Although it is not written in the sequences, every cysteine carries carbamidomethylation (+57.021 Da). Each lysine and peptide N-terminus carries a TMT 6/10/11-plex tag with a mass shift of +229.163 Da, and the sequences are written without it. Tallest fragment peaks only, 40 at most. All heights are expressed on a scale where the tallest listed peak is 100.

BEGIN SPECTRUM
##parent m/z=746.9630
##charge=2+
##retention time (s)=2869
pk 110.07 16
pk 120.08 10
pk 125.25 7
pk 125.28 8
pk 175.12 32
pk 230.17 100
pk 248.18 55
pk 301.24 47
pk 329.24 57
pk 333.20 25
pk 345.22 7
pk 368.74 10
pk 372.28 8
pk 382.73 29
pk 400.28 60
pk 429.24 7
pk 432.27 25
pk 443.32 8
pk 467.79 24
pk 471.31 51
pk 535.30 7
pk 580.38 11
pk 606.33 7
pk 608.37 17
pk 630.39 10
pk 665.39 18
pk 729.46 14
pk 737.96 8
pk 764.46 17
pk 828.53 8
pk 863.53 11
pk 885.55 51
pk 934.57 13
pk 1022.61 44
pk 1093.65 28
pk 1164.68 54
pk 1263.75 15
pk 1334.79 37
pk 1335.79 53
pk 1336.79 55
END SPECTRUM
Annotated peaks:
175.12	y1 +R
345.22	y3 +GL
630.39	y6 +ALT
729.46	y7 +V
828.53	y8 +V
885.55	y9 +G
1022.61	y10 +H
1093.65	y11 +A
1164.68	y12 +A
329.24	b1 +V
400.28	b2 +A
471.31	b3 +A
608.37	b4 +H
665.39	b5 +G
764.46	b6 +V
382.73	b6 2+
863.53	b7 +V
432.27	b7 2+
934.57	b8 +A
467.79	b8 2+
429.24	y4-NH3
301.24	a1
372.28	a2
443.32	a3
580.38	a4
737.96	parent-H2O 2+
110.07	Imm-H
230.17	cleaved tag
ID: VAAHGVVALTGLR
Reliability: 99%
Not ruled out: -
Modified residues: only the fixed ones; Formula: C64[13C]4H118N19[15N]O17; Calculated mass: 1491.9088 Da; Intensity explained: 73%; Source protein: Hemoglobin subunit beta-1 (hbb1, P84610); Organism: Gadus morhua; Neutral mass: 1491.911 Da

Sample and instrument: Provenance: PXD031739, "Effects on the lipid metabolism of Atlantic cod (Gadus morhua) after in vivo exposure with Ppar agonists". The biological source of the sample is Gadus morhua. Peptides were produced with trypsin as the protease. Tandem mass spectra were obtained on Q Exactive by means of HCD fragmentation.